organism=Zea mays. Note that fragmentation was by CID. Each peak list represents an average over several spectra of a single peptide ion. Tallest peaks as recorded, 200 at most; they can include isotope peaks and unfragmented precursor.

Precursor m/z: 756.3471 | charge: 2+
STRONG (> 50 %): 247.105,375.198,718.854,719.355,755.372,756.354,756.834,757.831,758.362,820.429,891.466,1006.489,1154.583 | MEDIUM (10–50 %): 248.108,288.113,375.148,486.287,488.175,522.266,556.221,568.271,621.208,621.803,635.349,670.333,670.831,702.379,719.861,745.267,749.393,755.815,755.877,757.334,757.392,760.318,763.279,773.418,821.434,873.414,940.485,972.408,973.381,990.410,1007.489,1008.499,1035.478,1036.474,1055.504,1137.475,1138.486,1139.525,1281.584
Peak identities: 247.105 y2 | 248.108 y2 13C | 288.113 b3 | 375.148 b4 | 375.198 y3 | 488.175 b5-H2O | 522.266 y4 | 621.208 b6 | 635.349 y5 | 745.267 b8-H2O | 749.393 y6 | 763.279 b8 | 820.429 y7 | 821.434 y7 13C | 891.466 y8 | 972.408 b10-H2O | 973.381 b10-NH3 | 990.410 b10 | 1006.489 y9 | 1007.489 y9 13C | 1008.499 y9 13C2 | 1137.475 b11 | 1138.486 b11 13C | 1281.584 y12
What it could be:
1) TEGSMDAANLFKPM (0.99)
Modified residues: none
Monoisotopic mass: 1510.6796 Da
Intensity explained: 44%
Backbone bonds with an ion: 11 of 13
Residues whose order the peaks leave open: T1-E2, P13-M14